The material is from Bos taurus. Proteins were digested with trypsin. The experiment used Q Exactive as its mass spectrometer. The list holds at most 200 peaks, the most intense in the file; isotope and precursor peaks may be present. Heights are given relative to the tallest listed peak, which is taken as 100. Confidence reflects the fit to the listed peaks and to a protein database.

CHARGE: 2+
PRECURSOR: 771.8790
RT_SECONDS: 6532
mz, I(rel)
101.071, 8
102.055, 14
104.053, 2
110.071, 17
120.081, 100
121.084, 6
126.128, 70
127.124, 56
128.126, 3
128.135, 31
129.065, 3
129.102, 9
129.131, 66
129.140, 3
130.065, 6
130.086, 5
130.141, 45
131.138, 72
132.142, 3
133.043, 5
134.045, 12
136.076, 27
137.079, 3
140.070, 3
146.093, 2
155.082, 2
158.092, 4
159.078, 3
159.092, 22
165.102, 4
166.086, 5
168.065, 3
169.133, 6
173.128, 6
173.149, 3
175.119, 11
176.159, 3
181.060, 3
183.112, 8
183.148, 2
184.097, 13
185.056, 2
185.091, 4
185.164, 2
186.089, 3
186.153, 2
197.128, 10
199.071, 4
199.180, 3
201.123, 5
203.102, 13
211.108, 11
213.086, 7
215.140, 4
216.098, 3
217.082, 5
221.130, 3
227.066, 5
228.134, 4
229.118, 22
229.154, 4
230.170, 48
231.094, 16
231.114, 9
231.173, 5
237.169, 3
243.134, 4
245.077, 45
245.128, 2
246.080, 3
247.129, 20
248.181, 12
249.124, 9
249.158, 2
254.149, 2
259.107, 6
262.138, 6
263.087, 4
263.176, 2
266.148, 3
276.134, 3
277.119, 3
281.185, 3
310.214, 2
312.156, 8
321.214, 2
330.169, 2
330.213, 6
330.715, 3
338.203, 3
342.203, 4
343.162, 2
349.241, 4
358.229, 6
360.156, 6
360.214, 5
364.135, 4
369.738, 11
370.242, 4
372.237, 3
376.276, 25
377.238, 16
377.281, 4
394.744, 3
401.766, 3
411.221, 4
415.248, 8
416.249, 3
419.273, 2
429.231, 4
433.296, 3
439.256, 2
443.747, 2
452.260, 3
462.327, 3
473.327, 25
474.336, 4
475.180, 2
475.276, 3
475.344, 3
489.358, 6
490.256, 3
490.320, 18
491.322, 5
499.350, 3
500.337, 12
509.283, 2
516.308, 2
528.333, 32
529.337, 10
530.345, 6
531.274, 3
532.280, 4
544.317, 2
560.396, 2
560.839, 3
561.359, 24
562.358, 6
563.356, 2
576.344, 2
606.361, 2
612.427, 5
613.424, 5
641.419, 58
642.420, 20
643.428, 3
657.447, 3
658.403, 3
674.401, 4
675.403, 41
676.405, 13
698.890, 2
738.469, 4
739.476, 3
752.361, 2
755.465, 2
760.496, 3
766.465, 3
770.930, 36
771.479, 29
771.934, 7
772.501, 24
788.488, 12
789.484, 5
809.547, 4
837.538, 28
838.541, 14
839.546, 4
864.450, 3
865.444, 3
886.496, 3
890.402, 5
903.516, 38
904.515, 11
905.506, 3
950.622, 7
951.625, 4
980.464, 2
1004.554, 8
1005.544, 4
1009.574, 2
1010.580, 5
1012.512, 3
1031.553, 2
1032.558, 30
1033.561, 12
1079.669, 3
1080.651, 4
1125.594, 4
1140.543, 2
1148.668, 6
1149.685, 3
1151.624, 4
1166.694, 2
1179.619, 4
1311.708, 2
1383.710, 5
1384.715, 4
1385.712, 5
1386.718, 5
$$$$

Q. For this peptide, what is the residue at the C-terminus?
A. Aspartate (D)

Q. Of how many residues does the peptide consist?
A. Peptide length = 11 residues.

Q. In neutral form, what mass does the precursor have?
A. That works out to 1541.743 Da: (m/z − 1.00728) × 2.

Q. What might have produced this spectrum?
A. [+229.1629]-FLANLDEFTED
Confidence: 99%
Not ruled out: none close

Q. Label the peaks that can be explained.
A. 134.045 (y(1)) | 263.087 (y(2)) | 364.135 (y(3)) | 377.238 (b(1)) | 490.320 (b(2)) | 561.359 (b(3)) | 675.403 (b(4)) | 788.488 (b(5)) | 903.516 (b(6)) | 1032.558 (b(7)) | 1179.619 (b(8)) | 245.077 (y(2)-H2O) | 886.496 (b(6)-NH3) | 349.241 (a(1)) | 462.327 (a(2)) | 760.496 (a(5)) | 1004.554 (a(7)) | 1151.624 (a(8)) | 343.162 (int. NLD) | 102.055 (Imm-E) | 120.081 (Imm-F) | 230.170 (whole tag) | 126.128 (reporter ion) | 127.124 (reporter ion) | 128.126 (reporter ion) | 128.135 (reporter ion) | 129.131 (reporter ion) | 129.140 (reporter ion) | 130.141 (reporter ion) | 131.138 (reporter ion) | 121.084 (Imm-F M+1) | 132.142 (reporter ion M+1) | 231.173 (whole tag M+1) | 246.080 (y(2)-H2O M+1) | 491.322 (b(2) M+1) | 562.358 (b(3) M+1) | 563.356 (b(3) M+2) | 676.405 (b(4) M+1) | 904.515 (b(6) M+1) | 1033.561 (b(7) M+1)

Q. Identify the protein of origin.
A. Complement component 5 (C5, A0A0F6QMJ3), residues 1658 to 1668.

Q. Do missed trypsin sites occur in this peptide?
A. Zero.

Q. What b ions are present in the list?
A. b1, b2, b3, b4, b5, b6, b7 and b8.

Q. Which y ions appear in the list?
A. y1, y2 and y3.